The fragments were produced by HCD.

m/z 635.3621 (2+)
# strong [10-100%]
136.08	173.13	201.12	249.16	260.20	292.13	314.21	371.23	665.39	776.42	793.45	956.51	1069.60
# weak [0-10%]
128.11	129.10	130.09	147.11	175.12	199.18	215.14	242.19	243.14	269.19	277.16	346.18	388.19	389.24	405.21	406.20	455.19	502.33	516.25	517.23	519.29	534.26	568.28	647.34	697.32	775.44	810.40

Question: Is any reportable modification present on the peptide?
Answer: No.

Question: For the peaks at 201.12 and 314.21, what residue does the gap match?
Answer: Gap: 113.09 | Match: leucine or isoleucine (L/I) | Residue mass: 113.08

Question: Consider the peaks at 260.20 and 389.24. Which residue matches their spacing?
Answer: gap=129.04; residue=glutamate (E); residue mass=129.04

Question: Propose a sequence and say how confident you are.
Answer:
* SLLYQYLEIK 0.99

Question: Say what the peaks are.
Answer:
y1-H2O 129.10
y1-NH3 130.09
immonium Y 136.08
y1 147.11
a2 173.13
b2 201.12
int. LE-CO 215.14
y2-H2O 242.19
int. LE 243.14
int. LY-CO 249.16
y2 260.20
int. LY 277.16
int. YQ 292.13
b3 314.21
y3-H2O 371.23
int. YLE-H2O 388.19
y3 389.24
int. LYQ 405.21
int. YLE 406.20
int. YQY 455.19
y4 502.33
int. YLEI 519.29
int. QYLE 534.26
int. LYQY 568.28
y5 665.39
y6-H2O 775.44
y6-NH3 776.42
y6 793.45
y7 956.51
y8 1069.60

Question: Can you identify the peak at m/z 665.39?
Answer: That's y5 at m/z 665.39, in other words the last 5 residues (YLEIK), charge 1+.

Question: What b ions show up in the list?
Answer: b2 and b3.

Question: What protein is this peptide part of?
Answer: Glomulin (GLMN, Q92990), residues 350 to 359.